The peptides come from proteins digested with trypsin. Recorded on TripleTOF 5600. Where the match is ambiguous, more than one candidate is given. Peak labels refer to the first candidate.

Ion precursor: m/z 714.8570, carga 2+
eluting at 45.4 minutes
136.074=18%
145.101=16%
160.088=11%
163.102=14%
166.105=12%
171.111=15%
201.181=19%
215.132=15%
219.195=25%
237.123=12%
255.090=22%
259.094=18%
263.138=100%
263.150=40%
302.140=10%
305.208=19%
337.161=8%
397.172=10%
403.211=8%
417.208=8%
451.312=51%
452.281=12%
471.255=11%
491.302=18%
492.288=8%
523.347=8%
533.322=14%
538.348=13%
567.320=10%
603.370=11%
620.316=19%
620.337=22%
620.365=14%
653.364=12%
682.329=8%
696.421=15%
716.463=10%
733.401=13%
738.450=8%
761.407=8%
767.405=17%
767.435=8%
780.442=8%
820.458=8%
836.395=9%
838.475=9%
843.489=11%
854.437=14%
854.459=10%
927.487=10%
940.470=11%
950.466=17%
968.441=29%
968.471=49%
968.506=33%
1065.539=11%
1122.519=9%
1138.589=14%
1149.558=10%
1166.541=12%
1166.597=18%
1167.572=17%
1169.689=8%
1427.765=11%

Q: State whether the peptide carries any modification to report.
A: Yes. Reportable: an iTRAQ 8-plex tag on the N-terminus.

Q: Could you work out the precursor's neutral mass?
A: 1427.699 Da [(m/z − 1.00728) × 2].

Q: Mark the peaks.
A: y2 263.138, b5 968.471, b2 620.337, b7 1166.597, b3 767.405, b5-H2O 950.466, a7 1138.589, b4 854.437, b6 1065.539, b7-NH3 1149.558

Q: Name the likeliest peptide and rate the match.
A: (itraq8)-WEFSNPTPF
Match probability: 99%

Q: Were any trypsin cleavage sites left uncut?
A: The peptide contains none.

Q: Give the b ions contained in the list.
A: b2, b3, b4, b5, b6 and b7.